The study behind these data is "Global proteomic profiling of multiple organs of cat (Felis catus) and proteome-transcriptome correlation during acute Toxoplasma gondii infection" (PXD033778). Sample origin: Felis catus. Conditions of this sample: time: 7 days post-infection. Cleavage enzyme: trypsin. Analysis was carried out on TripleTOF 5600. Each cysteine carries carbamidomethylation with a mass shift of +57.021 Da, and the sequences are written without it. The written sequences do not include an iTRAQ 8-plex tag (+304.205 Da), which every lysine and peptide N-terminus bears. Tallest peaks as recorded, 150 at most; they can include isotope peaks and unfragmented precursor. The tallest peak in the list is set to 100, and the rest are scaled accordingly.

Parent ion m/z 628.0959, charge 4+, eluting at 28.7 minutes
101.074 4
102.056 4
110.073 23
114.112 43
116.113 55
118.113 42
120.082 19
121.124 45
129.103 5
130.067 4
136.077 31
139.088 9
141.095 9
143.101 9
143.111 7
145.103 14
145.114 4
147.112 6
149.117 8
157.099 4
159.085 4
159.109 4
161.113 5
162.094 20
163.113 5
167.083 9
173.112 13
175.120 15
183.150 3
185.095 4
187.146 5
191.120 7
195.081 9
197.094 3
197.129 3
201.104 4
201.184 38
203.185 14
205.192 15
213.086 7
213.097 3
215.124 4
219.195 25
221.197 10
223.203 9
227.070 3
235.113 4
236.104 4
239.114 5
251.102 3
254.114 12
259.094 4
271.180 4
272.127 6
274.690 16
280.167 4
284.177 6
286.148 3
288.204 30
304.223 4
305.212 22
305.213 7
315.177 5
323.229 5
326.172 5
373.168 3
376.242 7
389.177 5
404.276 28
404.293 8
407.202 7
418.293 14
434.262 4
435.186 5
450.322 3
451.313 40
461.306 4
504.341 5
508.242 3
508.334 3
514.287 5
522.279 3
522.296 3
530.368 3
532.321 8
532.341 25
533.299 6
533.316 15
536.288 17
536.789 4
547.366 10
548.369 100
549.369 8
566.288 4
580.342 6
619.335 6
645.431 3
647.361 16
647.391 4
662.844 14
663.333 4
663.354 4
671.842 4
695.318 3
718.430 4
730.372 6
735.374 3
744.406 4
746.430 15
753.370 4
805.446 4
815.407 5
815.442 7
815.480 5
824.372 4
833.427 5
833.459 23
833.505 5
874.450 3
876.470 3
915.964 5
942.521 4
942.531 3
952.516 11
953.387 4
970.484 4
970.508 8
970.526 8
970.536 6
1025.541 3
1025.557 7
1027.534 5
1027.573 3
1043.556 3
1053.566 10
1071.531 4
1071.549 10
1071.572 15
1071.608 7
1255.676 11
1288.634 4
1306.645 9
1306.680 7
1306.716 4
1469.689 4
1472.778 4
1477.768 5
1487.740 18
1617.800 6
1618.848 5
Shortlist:
* LDNVSHTPSSYIETLPK, very strong, 99%
Precursor error: -5.6 ppm
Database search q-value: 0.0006
Protein match: Nucleosome assembly protein 1 like 4 (NAP1L4, A0ABI7W9H2)
Residues: 45-61
Residues the ladder does not order: P8-S9, T14-L15
Marked peaks:
immonium H 110.073
tag reporter 114.112
tag reporter 116.113
tag reporter 118.113
immonium Y 136.077
y2++ 274.690
intact tag 305.212
internal TPSS 373.168
b1+ 418.293
internal PSSY 435.186
y1+ 451.313
b2+ 533.316
b7++ 536.288
b7++ iso1 536.789
y2+ 548.369
y2+ iso1 549.369
b9-H2O++ 619.335
b3+ 647.361
b10-H2O++ 662.844
b10-NH3++ 663.333
b10++ 671.842
a4+ 718.430
b4+ 746.430
b11++ 753.370
b5-H2O+ 815.442
b5+ 833.459
b13++ 874.450
b14-H2O++ 915.964
a6+ 942.521
b6-H2O+ 952.516
b6+ 970.526
b7-H2O+ 1053.566
b7+ 1071.572
b9+ 1255.676
b11-H2O+ 1487.740
b12+ 1618.848